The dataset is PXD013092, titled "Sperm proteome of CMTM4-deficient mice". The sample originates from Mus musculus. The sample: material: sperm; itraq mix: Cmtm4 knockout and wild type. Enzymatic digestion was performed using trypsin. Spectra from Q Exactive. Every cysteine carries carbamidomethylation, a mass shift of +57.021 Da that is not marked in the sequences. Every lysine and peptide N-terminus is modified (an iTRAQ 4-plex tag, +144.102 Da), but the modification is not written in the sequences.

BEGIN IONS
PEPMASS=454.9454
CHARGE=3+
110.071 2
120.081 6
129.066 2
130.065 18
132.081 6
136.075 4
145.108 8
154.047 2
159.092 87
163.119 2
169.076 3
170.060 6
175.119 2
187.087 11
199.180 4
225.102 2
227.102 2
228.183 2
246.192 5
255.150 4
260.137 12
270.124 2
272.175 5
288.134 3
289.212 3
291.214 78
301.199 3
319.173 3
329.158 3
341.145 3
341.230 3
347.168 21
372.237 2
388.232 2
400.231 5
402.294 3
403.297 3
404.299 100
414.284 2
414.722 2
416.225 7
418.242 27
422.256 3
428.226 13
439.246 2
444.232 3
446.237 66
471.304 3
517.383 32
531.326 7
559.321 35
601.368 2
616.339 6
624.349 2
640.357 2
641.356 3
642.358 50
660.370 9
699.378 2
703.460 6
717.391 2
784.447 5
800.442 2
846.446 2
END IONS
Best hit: DSVLTWLLK (prob. 0.99)
PTMs: only the fixed ones
Cleavages seen: 8 of 8
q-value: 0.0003
Precursor neutral mass: 1361.814 Da
Residues the ladder does not order: none
Peak assignments: cleaved tag = 145.108, imm. W = 159.092, b1 = 260.137, int TW-18 = 270.124, int TW = 288.134, y1 = 291.214, a2 = 319.173, b2-18 = 329.158, b2 = 347.168, y2 = 404.299, a3 = 418.242, b3-18 = 428.226, b3 = 446.237, y3 = 517.383, a4 = 531.326, b4 = 559.321, b5-18 = 642.358, b5 = 660.370, y4 = 703.460, b6 = 846.446